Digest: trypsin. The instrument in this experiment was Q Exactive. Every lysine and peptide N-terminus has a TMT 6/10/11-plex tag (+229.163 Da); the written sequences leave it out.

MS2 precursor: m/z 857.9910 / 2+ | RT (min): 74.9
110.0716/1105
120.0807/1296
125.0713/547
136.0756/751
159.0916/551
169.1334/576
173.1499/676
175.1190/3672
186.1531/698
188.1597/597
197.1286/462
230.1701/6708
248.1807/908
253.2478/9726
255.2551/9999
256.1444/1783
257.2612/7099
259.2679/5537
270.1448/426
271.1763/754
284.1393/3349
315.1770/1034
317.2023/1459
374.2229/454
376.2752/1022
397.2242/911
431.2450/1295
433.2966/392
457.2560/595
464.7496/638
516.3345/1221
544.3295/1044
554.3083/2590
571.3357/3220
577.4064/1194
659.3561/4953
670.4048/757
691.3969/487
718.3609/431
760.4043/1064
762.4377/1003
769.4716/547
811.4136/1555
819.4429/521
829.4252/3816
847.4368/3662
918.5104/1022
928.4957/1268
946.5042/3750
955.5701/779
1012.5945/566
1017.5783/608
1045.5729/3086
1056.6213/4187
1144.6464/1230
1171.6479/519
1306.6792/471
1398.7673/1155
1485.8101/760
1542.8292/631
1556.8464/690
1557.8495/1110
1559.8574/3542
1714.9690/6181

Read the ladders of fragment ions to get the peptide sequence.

The precursor m/z of 857.9910 at charge 2+ translates to a neutral mass of 1713.967 Da.

y series read C-terminus first; origin at water plus a proton (19.018):
y1 175.1190: +156.1012 = R
y? 571.3357: +396.2167 = residues left unassigned
y? 670.4048: +99.0691 = V
y? 769.4716: +99.0668 = V
y? 955.5701: +186.0985 = a gap consistent with W, or S + V
y? 1056.6213: +101.0512 = T
y? 1171.6479: +115.0266 = D
y? 1398.7673: +227.1194 = a gap consistent with A + R, or L/I + N, or Q + V
How far from the last y ion to MH+? 316.21 = S with the terminal +229.16

Starting from a proton (1.007), the b series reads from the N-terminus:
b1 317.2023: +316.1950 = S with the terminal +229.16
b2 374.2229: +57.0206 = G
b3 431.2450: +57.0221 = G
b4 544.3295: +113.0845 = L/I
b5 659.3561: +115.0266 = D
b6 760.4043: +101.0482 = T
b7 847.4368: +87.0325 = S
b8 946.5042: +99.0674 = V
b9 1045.5729: +99.0687 = V
b10 1144.6464: +99.0735 = V

Combined: SGGLDTSVVV<396.2167>R. These steps give only the mass of each gap. Leu and Ile weigh the same, so both are written L.

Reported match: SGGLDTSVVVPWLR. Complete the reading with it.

396.2167 = PWL (calculated 396.216)
The whole peptide comes to 1713.962 Da, against 1713.967 measured.

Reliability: 0.99
Peak assignments: 159.0916 -> immonium W | 175.1190 -> y1 | 230.1701 -> intact tag | 271.1763 -> y2-NH3 | 317.2023 -> b1 | 374.2229 -> b2 | 397.2242 -> int PWL | 431.2450 -> b3 | 457.2560 -> y3-NH3 | 516.3345 -> a4 | 544.3295 -> b4 | 554.3083 -> y4-NH3 | 571.3357 -> y4 | 659.3561 -> b5 | 670.4048 -> y5 | 760.4043 -> b6 | 769.4716 -> y6 | 819.4429 -> a7 | 829.4252 -> b7-H2O | 847.4368 -> b7 | 918.5104 -> a8 | 928.4957 -> b8-H2O | 946.5042 -> b8 | 955.5701 -> y8 | 1017.5783 -> a9 | 1045.5729 -> b9 | 1056.6213 -> y9 | 1144.6464 -> b10 | 1171.6479 -> y10 | 1398.7673 -> y13 | 1714.9690 -> prec